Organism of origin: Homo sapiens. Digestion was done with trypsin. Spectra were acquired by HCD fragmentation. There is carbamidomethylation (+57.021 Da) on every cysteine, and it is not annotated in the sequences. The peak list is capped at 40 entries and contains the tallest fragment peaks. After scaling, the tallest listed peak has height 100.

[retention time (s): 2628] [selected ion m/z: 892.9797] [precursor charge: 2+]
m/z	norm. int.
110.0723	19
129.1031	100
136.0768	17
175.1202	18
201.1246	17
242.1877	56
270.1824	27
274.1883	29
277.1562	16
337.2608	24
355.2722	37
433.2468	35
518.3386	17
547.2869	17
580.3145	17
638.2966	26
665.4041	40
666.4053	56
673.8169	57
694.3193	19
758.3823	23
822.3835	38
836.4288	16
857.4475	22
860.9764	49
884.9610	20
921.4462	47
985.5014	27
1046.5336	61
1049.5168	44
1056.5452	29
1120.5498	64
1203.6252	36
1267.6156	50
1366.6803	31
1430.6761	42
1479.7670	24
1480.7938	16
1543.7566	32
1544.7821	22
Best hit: LKLYFAQVQM(ox)SGEVR
Probability: 99%
Other possibilities: none
Modified residues: oxidation on M10
Formula: C80H129N21O23S
Explained intensity: 63%
Bonds covered: 12 of 14
Source protein: Calcipressin-3 (RCAN3, Q9UKA8)
Location: 117-131
Neutral mass: 1783.945 Da
Fragment matches:
y1	175.1202
y2	274.1883
y5	547.2869
y6	694.3193
y7	822.3835
y8	921.4462
y9	1049.5168
y10	1120.5498
y11	1267.6156
y12	1430.6761
y13	1543.7566
y14^2+	836.4288
b2	242.1877
b3	355.2722
b4	518.3386
b5	665.4041
y7-64	758.3823
y8-64	857.4475
y10-64	1056.5452
y11-64	1203.6252
y12-64	1366.6803
y13-64	1479.7670
b3-18	337.2608
prec-64^2+	860.9764
LY internal	277.1562
immonium Y	136.0768